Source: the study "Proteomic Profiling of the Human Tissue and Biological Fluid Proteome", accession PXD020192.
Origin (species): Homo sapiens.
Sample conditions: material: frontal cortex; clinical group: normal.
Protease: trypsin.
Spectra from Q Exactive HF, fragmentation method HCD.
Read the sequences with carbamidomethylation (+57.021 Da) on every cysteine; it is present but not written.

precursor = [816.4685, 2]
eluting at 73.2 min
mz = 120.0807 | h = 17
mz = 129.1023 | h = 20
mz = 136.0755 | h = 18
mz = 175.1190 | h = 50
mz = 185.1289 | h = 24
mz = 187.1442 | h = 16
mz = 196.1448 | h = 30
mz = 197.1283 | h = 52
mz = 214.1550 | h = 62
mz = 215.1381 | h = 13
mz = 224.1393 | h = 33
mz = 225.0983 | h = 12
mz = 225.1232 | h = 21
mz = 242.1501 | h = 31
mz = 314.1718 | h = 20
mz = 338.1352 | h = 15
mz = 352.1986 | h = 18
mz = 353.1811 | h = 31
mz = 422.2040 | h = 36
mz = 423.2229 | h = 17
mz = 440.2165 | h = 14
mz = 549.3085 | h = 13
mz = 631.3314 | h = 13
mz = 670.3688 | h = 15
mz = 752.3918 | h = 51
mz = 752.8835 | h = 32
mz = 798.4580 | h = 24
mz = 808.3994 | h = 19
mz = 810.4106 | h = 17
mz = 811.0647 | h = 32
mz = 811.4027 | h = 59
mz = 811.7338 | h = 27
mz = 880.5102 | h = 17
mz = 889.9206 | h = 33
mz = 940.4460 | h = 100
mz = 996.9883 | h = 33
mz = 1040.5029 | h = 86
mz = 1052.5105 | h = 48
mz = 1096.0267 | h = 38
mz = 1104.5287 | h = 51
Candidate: HSTLISIPHSLLWK (60%); else another sequence or form (40%)
Observed mass: 1630.922 Da
Annotation:
m/z 129.1023: y1-18
m/z 225.0983: b2
m/z 880.5102: y7